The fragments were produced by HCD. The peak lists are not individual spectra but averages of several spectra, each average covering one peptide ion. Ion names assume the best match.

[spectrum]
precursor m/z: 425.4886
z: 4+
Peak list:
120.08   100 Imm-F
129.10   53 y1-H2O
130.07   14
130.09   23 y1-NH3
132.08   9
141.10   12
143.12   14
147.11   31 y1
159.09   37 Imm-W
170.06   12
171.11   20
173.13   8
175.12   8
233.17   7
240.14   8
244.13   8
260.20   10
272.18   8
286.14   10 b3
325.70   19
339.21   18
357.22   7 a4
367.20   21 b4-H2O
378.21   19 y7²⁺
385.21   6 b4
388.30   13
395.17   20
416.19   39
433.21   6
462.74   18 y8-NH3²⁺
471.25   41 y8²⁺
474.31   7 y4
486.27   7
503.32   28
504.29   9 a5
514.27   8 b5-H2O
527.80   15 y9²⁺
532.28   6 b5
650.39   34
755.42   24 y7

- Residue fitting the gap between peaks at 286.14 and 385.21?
  The residue matching the gap of 99.07 is valine (V), residue mass 99.07.

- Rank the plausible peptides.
  EGVVFLLWGSHAQKK (confidence 0.99)